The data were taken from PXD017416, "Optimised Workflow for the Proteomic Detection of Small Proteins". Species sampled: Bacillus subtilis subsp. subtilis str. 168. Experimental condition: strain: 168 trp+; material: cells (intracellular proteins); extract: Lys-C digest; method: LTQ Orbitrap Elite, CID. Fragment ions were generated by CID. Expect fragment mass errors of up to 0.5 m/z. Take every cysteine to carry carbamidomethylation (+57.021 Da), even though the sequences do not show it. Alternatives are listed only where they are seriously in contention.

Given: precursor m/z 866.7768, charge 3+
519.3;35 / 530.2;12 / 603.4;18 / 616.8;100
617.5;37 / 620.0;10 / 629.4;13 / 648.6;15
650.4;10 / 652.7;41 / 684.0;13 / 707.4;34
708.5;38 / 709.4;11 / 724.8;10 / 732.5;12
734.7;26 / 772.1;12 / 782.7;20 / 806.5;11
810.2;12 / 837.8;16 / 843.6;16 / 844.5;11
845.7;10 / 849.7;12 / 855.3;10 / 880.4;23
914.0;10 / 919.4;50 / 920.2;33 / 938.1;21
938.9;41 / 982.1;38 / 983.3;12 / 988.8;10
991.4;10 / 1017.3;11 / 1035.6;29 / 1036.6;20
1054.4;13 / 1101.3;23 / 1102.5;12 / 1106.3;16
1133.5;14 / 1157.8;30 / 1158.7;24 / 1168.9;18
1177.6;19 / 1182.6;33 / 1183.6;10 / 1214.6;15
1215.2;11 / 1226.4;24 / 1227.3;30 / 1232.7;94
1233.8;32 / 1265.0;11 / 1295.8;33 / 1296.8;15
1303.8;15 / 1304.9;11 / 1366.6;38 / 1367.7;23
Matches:
- DFASAEETLAFLAPFQQEPLFVK, probability 90%
Mods: none
Formula: C123H180N26O36
Calculated monoisotopic mass: 2597.3054 Da
Precursor error: +1.2 ppm
Explained intensity: 44%
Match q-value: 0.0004
From protein: Orotidine 5'-phosphate decarboxylase (pyrF, P25971)
Position in protein: 11-33
Precursor neutral mass: 2597.309 Da
Explained peaks: 603.4 y5, 1232.7 y10, 616.8 y10^2, 1303.8 y11 +A, 652.7 y11^2, 782.7 y13^2 +FL, 1054.4 y18^2, 1133.5 y20^2 +SA, 1168.9 y21^2 +A, 1035.6 b10, 1182.6 b11 +F, 1295.8 b12 +L, 648.6 b12^2, 1366.6 b13 +A, 684.0 b13^2, 843.6 y7-NH3, 732.5 y6 or b14^2, 1036.6 b10 M+1, 1183.6 b11 M+1, 1233.8 y10 M+1, 1296.8 b12 M+1, 1304.9 y11 M+1, 1367.7 b13 M+1